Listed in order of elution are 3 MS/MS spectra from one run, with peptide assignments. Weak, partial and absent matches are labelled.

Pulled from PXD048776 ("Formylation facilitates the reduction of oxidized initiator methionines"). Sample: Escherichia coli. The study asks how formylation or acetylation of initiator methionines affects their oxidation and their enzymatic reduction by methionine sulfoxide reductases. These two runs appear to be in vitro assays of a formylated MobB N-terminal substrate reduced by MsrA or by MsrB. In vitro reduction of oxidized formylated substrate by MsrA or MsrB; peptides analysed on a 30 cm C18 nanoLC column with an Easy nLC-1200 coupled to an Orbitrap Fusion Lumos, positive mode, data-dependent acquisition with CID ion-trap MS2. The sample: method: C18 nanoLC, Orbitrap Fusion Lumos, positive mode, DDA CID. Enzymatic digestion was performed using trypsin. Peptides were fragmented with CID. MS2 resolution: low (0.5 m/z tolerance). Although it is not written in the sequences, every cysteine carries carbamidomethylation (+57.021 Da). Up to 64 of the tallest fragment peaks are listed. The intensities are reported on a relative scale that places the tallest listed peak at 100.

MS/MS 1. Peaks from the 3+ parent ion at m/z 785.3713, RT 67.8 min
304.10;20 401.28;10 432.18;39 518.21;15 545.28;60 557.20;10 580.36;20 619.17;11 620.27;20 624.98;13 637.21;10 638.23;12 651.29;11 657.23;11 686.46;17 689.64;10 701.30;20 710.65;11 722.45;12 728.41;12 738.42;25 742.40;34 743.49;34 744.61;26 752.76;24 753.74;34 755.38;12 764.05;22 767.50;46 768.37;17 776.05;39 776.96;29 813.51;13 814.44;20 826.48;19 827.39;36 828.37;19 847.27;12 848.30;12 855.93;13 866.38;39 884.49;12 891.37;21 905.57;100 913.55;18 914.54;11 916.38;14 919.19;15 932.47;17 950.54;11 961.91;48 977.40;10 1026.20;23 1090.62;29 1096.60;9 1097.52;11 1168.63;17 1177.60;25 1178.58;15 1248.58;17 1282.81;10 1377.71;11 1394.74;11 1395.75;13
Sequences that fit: {"M[Dioxidation]PSAVGYQPTLAEEM[Oxidation]GVLQER": 0.85}
Monoisotopic mass: 2353.0930 Da | Error: -0.4 ppm | Species: Escherichia coli | Neutral mass: 2353.092 Da
Peak labels: 905.57 = b17++ | 545.28 = y4 | 961.91 = b18++ | 866.38 = b8 | 432.18 = y3 | 827.39 = b15++ | 753.74 = b14++ | 1090.62 = b20++ | 738.42 = b7 | 1177.60 = y10 or b11 | 1026.20 = b19++ | 701.30 = y6 | 580.36 = b11-H2O++ or y10-H2O++ | 304.10 = y2 | 1248.58 = b12 | 518.21 = b5 | 919.19 = y16++ | 624.98 = b12++ | 855.93 = b16++ | 1377.71 = b13 | 977.40 = y8 | 557.20 = b6-H2O | 689.64 = b13++

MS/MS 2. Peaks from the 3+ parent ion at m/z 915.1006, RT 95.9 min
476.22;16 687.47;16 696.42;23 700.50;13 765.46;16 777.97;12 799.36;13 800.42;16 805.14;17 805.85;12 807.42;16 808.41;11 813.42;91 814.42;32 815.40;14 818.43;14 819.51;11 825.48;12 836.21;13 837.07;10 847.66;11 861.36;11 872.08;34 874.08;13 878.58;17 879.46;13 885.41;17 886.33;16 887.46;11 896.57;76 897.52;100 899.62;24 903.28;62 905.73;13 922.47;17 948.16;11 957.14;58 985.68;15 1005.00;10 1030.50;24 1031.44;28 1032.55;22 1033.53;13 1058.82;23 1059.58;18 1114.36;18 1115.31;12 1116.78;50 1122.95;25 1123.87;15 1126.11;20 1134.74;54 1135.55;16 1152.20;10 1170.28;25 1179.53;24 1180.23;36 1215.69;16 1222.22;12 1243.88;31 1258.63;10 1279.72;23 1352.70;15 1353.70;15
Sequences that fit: {"GLAYAPYADLVW[Dioxidation]CETSTPDLELAR": 0.40}
Neutral mass: 2742.280 Da
Peak labels: 813.42 = y7 | 957.14 = b17-H2O++ | 1134.74 = y19++ | 872.08 = b15++ | 814.42 = y7 13C | 1170.28 = y20++ | 696.42 = y12++ | 922.47 = b9 | 476.22 = b5 | 807.42 = b8 | 1353.70 = b12 13C | 1352.70 = b12 | 805.85 = y13++

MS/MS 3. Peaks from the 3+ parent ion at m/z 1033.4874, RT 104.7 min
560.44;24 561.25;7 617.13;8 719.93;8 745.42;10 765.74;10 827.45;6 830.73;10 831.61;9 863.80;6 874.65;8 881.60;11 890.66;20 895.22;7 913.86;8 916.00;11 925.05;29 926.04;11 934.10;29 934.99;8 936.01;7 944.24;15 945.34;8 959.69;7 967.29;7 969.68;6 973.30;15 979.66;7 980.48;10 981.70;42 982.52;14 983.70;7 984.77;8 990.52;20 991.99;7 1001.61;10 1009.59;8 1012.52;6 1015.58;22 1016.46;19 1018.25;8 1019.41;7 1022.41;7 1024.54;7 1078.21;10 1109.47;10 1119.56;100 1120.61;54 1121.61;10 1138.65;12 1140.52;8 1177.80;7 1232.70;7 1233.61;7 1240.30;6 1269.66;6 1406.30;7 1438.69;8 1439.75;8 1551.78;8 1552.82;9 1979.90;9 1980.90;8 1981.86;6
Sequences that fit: {"VYDGSCFDPVQAVINNSLPNYNEDVLR": 0.90}
Monoisotopic mass: 3097.4451 Da | Error: -1.5 ppm | Species: Escherichia coli | Neutral mass: 3097.440 Da | Cleavage: one end was not made by the enzyme
Peak labels: 1119.56 = y9 | 1120.61 = y9 13C | 981.70 = b18-H2O++ | 925.05 = b17-H2O++ | 934.10 = b17++ | 560.44 = y9++ | 990.52 = b18++ | 890.66 = b16++ | 944.24 = b8 | 881.60 = b16-H2O++ | 916.00 = y16++ | 980.48 = y17++ | 745.42 = y6 | 830.73 = y14++ | 1078.21 = y19++ | 1979.90 = b18 | 1552.82 = b14 13C | 1551.78 = b14 | 1980.90 = b18 13C | 719.93 = b13++ | 1140.52 = b10 | 1439.75 = b13 13C | 1438.69 = b13 | 945.34 = b8 13C | 1177.80 = b21++ | 1232.70 = y10 | 1022.41 = y8 | 1406.30 = b25++